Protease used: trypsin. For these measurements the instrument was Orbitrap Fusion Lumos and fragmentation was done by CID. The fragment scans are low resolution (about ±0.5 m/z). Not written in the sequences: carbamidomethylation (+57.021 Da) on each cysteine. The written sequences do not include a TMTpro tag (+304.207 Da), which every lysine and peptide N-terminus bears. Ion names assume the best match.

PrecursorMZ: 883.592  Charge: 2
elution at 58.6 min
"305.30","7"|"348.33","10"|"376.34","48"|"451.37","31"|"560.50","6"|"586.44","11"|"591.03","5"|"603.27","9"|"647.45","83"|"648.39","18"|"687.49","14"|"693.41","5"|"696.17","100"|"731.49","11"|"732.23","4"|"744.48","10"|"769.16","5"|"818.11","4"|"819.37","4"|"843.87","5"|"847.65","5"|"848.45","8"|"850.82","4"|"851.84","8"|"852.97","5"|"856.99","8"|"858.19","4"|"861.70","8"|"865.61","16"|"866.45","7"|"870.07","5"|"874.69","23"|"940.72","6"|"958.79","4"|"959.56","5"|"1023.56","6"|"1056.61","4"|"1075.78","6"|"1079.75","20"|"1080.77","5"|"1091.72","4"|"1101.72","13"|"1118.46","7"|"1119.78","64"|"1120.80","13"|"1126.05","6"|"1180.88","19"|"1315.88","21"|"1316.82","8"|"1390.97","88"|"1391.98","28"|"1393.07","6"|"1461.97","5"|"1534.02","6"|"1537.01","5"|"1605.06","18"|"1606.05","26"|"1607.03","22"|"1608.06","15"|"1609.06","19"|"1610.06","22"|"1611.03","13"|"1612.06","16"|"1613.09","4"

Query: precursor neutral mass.
From (m/z − 1.00728) × 2 we get 1765.169 Da.

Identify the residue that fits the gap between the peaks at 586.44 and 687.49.
For a gap of 101.05, the match is threonine (T), with residue mass 101.05.

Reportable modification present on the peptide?
No, none.

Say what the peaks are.
y1 +K at 451.37, y3 +PV at 647.45, y4 +K at 1079.75, y5 +T at 1180.88, y5(2+) at 591.03, y7 +PL at 1390.97, y7(2+) at 696.17, b1 +A at 376.34, b3 +PL at 586.44, b4 +T at 687.49, b5 +K at 1119.78, b5(2+) at 560.50, b7 +PV at 1315.88, b5-H2O at 1101.72, a1 at 348.33, a5 at 1091.72, p-H2O(2+) at 874.69, y3 isotope at 648.39, y4 isotope at 1080.77, b5 isotope at 1120.80, b7 isotope at 1316.82, y7 isotope at 1391.98

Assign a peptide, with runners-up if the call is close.
APLTKPVK [very strong, 98%]